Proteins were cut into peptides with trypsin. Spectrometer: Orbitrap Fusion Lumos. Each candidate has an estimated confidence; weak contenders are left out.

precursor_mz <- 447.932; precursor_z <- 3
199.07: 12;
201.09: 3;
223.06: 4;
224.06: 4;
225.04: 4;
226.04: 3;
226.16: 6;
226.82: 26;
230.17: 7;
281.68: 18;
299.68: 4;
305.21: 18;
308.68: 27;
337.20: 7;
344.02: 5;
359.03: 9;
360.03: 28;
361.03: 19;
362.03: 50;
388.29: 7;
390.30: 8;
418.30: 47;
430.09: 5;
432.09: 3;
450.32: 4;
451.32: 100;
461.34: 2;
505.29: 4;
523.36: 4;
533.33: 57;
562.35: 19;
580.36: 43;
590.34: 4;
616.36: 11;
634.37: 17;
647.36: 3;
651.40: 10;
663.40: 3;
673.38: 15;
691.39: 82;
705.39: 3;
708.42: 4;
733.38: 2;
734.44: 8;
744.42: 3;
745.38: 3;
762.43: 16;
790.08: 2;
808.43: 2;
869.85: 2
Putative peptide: [+304.2071]-IDTGAEK[+304.2071], 99%
Chemical formula: C46[13C]14H102N10[15N]4O19
Intensity explained: 65%
Cleavages seen: 6 of 6
Precursor neutral mass: 1340.774 Da
Order not fixed by the main ion series: none
Fragment annotation:
199.07: 12 (unknown);
201.09: 3 (AE internal);
223.06: 4 (unknown);
224.06: 4 (unknown);
225.04: 4 (unknown);
226.04: 3 (unknown);
226.16: 6 (y1(2+));
226.82: 26 (unknown);
230.17: 7 (unknown);
281.68: 18 (y2-18(2+));
299.68: 4 (unknown);
305.21: 18 (whole tag);
308.68: 27 (unknown);
337.20: 7 (unknown);
344.02: 5 (unknown);
359.03: 9 (unknown);
360.03: 28 (unknown);
361.03: 19 (unknown);
362.03: 50 (unknown);
388.29: 7 (unknown);
390.30: 8 (a1);
418.30: 47 (b1);
430.09: 5 (unknown);
432.09: 3 (unknown);
450.32: 4 (unknown);
451.32: 100 (y1);
461.34: 2 (unknown);
505.29: 4 (unknown);
523.36: 4 (unknown);
533.33: 57 (b2);
562.35: 19 (y2-18);
580.36: 43 (y2);
590.34: 4 (unknown);
616.36: 11 (b3-18);
634.37: 17 (b3);
647.36: 3 (unknown);
651.40: 10 (y3);
663.40: 3 (a4);
673.38: 15 (b4-18);
691.39: 82 (b4);
705.39: 3 (unknown);
708.42: 4 (y4);
733.38: 2 (unknown);
734.44: 8 (a5);
744.42: 3 (b5-18);
745.38: 3 (unknown);
762.43: 16 (b5);
790.08: 2 (unknown);
808.43: 2 (unknown);
869.85: 2 (unknown)